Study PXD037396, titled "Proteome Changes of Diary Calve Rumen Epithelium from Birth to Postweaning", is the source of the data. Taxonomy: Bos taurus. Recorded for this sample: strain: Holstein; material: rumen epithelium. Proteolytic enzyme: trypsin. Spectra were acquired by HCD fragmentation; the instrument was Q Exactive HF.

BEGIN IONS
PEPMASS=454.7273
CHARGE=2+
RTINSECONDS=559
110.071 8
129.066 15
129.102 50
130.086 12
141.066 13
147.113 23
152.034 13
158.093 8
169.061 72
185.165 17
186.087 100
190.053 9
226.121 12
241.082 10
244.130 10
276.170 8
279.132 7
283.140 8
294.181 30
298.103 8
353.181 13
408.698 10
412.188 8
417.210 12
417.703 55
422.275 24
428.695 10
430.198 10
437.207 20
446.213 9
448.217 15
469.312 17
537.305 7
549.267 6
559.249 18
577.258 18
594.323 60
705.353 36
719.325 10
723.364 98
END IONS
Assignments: 186.09 b2, 723.36 y6, 169.06 b2-NH3, 594.32 y5, 417.70 y7-NH3++, 129.10 y1-H2O, 705.35 y6-H2O, 294.18 y2, 422.28 y3, 147.11 y1, 448.22 internal GDKF, 353.18 y6-H2O++, 417.21 y7-H2O++, 130.09 y1-NH3, 244.13 internal DK, 446.21 p-NH3++, 158.09 a2, 298.10 b3-NH3, 276.17 y2-H2O, 537.31 y4
Match: GQEGDKFK
Confidence in the match: 99%
Alternatives: none close
Modified residues: none; Monoisotopic mass: 907.4399 Da; Explained intensity: 73%; Cleavages seen: 6 of 7; Protein: Protein S100-A2 (S100A2, P10462); Location: 21-28; Taxon: Bos taurus; Observed mass: 907.440 Da; Specificity: one end was not made by the enzyme; Residues the ladder does not order: G1-Q2